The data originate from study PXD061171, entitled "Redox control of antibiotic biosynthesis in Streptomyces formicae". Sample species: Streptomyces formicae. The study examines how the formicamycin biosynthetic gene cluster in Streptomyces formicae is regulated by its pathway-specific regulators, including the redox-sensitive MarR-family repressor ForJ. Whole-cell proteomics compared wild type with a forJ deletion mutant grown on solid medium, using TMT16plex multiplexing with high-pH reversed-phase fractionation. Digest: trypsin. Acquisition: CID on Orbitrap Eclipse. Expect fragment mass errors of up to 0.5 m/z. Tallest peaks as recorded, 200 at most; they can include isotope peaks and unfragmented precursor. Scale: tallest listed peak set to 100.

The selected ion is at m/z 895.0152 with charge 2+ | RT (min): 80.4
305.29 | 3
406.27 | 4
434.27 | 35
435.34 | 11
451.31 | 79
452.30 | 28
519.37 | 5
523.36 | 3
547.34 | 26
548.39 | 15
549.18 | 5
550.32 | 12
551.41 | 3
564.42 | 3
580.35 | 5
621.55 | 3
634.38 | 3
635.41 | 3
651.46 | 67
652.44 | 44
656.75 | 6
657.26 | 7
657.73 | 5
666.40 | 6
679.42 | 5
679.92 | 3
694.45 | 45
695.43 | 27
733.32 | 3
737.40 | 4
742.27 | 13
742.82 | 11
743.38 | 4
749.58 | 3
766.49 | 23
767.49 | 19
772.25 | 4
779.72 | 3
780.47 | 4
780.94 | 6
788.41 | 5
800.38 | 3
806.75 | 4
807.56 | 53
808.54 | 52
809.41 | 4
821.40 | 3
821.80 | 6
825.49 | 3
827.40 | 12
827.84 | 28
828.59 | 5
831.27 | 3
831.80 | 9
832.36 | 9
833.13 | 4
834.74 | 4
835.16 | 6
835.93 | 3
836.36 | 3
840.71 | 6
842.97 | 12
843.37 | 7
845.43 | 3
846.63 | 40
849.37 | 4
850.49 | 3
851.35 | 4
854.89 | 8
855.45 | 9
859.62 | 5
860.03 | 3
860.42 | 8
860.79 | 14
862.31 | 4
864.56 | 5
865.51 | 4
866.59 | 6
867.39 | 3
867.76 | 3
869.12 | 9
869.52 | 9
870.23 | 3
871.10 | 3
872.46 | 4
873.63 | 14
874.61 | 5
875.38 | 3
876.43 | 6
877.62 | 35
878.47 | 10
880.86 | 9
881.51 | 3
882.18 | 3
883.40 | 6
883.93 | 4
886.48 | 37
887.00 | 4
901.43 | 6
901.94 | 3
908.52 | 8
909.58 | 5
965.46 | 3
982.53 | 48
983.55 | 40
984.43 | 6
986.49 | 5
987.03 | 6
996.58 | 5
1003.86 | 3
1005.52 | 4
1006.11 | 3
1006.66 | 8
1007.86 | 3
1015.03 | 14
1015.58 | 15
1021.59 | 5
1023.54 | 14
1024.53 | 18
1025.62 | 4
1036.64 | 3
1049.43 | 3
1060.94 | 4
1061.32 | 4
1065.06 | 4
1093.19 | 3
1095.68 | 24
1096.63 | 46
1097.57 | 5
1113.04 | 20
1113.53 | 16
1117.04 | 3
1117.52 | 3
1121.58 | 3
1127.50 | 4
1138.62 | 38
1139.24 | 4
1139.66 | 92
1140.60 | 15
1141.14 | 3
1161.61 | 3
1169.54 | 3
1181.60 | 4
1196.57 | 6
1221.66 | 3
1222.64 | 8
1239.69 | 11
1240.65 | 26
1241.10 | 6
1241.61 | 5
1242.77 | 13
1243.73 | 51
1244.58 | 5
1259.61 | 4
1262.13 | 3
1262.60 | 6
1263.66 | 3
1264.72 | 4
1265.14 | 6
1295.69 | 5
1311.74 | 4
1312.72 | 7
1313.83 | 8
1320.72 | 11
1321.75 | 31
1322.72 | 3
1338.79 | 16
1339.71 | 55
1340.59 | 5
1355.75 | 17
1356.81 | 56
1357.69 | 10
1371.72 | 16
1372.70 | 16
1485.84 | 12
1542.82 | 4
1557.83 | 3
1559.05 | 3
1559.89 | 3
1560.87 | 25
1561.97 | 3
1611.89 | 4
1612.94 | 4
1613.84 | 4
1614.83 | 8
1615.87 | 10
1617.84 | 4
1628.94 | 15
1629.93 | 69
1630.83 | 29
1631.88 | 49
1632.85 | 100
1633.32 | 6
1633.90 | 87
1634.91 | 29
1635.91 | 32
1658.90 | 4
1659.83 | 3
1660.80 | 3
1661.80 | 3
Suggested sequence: [TMTpro]-ELFLSEDTVK[TMTpro]
Certainty: high
Calculated monoisotopic mass: 1788.0166 Da
Intensity explained: 26%
Backbone bonds with an ion: 8 of 9
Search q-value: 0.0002
Fragment matches: 406.27 = a1; 434.27 = b1; 435.34 = b1 isotope; 451.31 = y1; 452.30 = y1 isotope; 519.37 = a2; 547.34 = b2; 550.32 = y2; 551.41 = y2 isotope; 634.38 = y3-NH3; 651.46 = y3; 666.40 = a3; 694.45 = b3; 695.43 = b3 isotope; 766.49 = y4; 807.56 = b4; 886.48 = precursor-H2O++; 982.53 = y6; 1023.54 = b6; 1095.68 = y7; 1138.62 = b7; 1221.66 = b8-H2O; 1239.69 = b8; 1242.77 = y8; 1320.72 = b9-H2O; 1338.79 = b9 or y9-NH3; 1355.75 = y9